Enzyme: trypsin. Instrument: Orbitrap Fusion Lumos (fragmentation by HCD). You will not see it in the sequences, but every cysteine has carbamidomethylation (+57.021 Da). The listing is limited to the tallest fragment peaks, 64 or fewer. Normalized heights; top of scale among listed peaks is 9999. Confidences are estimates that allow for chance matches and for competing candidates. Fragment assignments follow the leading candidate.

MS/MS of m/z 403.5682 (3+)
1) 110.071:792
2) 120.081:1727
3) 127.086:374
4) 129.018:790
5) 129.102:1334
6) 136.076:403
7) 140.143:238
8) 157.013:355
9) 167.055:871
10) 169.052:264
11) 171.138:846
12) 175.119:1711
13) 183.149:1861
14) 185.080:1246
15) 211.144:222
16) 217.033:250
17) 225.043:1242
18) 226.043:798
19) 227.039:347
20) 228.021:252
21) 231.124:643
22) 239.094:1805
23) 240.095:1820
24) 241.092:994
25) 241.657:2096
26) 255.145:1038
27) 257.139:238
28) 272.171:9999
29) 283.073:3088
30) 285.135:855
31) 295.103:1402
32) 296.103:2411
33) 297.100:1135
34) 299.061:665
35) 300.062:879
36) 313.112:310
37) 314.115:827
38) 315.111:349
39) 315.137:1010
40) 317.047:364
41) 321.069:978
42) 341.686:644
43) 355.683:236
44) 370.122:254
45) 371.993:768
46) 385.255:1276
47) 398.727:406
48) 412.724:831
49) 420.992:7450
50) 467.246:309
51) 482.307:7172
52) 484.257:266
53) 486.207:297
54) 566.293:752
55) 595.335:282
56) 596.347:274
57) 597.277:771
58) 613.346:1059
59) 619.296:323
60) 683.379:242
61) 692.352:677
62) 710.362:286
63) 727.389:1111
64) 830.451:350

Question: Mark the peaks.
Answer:
175.119	y1
272.171	y2
385.255	y3
482.307	y4
241.657	y4^2+
596.347	y5
683.379	y6
830.451	y7
484.257	y8^2+
613.346	b5
727.389	b6
412.724	b7^2+
255.145	y2-17
595.335	b5-18
710.362	b6-17
355.683	b6-17^2+
183.149	internal PI-28
211.144	internal PI
257.139	internal HF-28
285.135	internal HF
486.207	internal HFSN
110.071	immonium H
120.081	immonium F

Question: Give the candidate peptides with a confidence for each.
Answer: {"LKHFSNPIPR": "99%"}